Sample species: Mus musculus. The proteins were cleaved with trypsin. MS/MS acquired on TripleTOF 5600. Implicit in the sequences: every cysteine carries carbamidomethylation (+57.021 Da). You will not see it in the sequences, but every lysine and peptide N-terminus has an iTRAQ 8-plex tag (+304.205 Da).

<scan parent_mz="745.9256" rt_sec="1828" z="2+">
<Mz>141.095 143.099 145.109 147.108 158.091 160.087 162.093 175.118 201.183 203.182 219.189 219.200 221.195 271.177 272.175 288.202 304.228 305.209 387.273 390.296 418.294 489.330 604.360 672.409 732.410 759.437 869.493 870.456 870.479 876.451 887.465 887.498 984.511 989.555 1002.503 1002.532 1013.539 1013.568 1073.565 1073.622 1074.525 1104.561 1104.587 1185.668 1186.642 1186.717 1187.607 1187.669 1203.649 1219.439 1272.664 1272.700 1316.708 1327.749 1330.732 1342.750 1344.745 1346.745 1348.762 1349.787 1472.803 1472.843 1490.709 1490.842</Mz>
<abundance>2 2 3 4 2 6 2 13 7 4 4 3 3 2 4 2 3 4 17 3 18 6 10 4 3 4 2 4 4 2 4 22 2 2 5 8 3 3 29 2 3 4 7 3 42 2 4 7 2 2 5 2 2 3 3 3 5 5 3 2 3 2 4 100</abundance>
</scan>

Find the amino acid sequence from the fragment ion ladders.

The precursor ion at m/z 745.9256 carries charge 2+, so its neutral mass is 1489.837 Da.

From the C-terminus, the y series, with water plus one proton (19.018) as its origin:
y1 175.118: +156.100 = R
y2 288.202: +113.084 = L/I
y3 387.273: +99.071 = V
y? 672.409: +285.136 = a gap that could be E + R, or V + W
y? 759.437: +87.028 = S
y? 887.498: +128.061 = Q
y? 1002.532: +115.034 = D
y? 1073.565: +71.033 = A
Subtract the last y ion from the whole peptide (MH+): 417.28 = L/I with the terminal +304.21

Starting from a proton (1.007), the b series reads from the N-terminus:
b1 418.294: +417.287 = L/I with the terminal +304.21
b2 489.330: +71.036 = A
b3 604.360: +115.030 = D
b4 732.410: +128.050 = Q
b? 989.555: +257.145 = a gap that could be R + T
b? 1104.587: +115.032 = D
b? 1203.649: +99.062 = V
From: last b ion; to: whole peptide (MH+ - H2O); difference: 269.18 = a gap that could be L/I + R

The complement of y 672.409 lies 170.11 from b 989.555: a gap that could be A + V, or G + L/I

Sequence with mass gaps: LADQS[170.11 Da]DVLR. L = Leu or Ile.

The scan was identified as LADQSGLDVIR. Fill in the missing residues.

170.11: GL, 170.106 by calculation
Its calculated mass is 1489.841 Da, and the precursor gives 1489.837.

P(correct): 0.99
Peaks accounted for:
prec: 1490.84
b9-NH3: 1186.64
y10: 1073.57
y8: 887.50
b1: 418.29
y3: 387.27
y1: 175.12
b3: 604.36
y9: 1002.53
b8: 1104.59
b2: 489.33
y6: 672.41
y7: 759.44
y8-NH3: 870.48
a1: 390.30
b4: 732.41
y2-NH3: 271.18
y1-NH3: 158.09
y8-H2O: 869.49
y9-H2O: 984.51
y2: 288.20
b9: 1203.65
b7: 989.56